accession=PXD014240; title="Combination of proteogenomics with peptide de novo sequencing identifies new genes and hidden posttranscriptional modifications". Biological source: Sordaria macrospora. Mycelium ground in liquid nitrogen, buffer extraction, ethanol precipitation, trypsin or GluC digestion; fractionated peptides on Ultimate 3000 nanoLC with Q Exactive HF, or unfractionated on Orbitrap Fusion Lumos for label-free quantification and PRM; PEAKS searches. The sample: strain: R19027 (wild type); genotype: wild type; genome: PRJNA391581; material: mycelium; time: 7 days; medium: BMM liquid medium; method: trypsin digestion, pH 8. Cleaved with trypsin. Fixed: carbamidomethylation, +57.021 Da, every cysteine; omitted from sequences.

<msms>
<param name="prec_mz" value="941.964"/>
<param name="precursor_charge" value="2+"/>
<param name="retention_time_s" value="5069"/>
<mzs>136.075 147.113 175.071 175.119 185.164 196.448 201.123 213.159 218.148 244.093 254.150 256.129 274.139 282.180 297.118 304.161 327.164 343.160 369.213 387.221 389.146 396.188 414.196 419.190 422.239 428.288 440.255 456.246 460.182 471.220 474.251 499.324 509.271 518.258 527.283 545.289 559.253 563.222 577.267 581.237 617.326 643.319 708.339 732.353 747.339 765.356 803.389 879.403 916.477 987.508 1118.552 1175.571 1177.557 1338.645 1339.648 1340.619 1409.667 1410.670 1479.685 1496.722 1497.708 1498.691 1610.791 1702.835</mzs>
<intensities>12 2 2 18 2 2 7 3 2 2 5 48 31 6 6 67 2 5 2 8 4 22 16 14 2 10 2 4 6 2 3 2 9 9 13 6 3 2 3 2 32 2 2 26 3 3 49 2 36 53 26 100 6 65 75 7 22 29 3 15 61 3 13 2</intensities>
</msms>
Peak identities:
y1 +R	175.119
y2 +E	304.161
y3 +D	419.190
y4 +V	518.258
y5 +V	617.326
y6 +D	732.353
y7 +A	803.389
y8 +L	916.477
y9 +A	987.508
y10 +M	1118.552
y11 +G	1175.571
y12 +Y	1338.645
y13 +A	1409.667
b2 +SS	175.071
b3 +V	274.139
b4 +L	387.221
b5 +S	474.251
b6 +A	545.289
y14-17	1479.685
b3-18	256.129
b4-18	369.213
b5-18	456.246
b6-18	527.283
internal-VL-28	185.164
internal-LS	201.123
internal-VL	213.159
Y immonium	136.075
y12 13C	1339.648
y13 13C	1410.670
Match: SSVLSAYGMALADVVDER [99%]
Intensity explained: 76% | Bond coverage: 16 of 17 | Source protein: 5-oxoprolinase (SMACR_03136, A0A8S8ZXX1) | Position in protein: 539-556 | Measured neutral mass: 1881.913 Da | Cleavage: one end was not made by the enzyme | Order not shown by the fragments: none